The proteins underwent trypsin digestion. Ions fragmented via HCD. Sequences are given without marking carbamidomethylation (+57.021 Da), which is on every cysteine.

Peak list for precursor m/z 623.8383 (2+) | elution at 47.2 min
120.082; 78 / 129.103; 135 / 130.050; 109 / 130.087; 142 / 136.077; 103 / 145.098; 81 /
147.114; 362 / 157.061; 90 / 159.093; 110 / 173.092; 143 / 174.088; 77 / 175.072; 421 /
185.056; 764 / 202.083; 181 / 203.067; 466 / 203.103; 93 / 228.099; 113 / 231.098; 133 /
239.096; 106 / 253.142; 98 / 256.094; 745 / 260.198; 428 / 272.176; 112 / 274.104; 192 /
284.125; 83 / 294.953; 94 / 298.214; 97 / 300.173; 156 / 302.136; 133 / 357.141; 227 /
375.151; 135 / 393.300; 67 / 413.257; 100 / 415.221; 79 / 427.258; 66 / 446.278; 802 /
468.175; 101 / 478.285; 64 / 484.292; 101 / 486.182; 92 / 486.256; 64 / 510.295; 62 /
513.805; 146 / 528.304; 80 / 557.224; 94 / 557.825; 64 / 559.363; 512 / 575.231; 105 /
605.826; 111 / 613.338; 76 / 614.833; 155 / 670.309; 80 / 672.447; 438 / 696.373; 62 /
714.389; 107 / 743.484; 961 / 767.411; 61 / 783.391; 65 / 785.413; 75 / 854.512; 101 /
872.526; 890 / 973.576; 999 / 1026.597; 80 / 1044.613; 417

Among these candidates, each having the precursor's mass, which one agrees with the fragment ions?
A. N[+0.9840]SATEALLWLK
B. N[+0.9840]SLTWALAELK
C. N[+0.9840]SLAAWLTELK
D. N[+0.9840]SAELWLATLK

The peptide is N[+0.9840]SATEALLWLK (A). Matched fragment ions of the b and y series: 13 for A, 4 for B, 4 for C and 6 for D.

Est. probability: 0.99
Peak labels:
- y1, 147.114
- y2, 260.198
- y3, 446.278
- y4, 559.363
- y5, 672.447
- y6, 743.484
- y7, 872.526
- y8, 973.576
- y9, 1044.613
- b2, 203.067
- b3, 274.104
- b4, 375.151
- b6, 575.231
- y1-H2O, 129.103
- y1-NH3, 130.087
- y7-H2O, 854.512
- y8-H2O^2+, 478.285
- y9-H2O, 1026.597
- y9-H2O^2+, 513.805
- b2-H2O, 185.056
- b3-H2O, 256.094
- b4-H2O, 357.141
- b5-H2O, 486.182
- b6-H2O, 557.224
- b7-H2O, 670.309
- b8-H2O, 783.391
- a2, 175.072
- precursor-H2O^2+, 614.833
- int(AT-CO), 145.098
- int(AT), 173.092
- int(TE-CO), 203.103
- int(TE), 231.098
- int(LW-CO), 272.176
- int(ATE-H2O), 284.125
- int(ALL), 298.214
- int(LW), 300.173
- int(ATE), 302.136
- int(LLW), 413.257
- int(TEAL), 415.221
- int(EALL), 427.258
- int(ALLW), 484.292
- immonium W, 159.093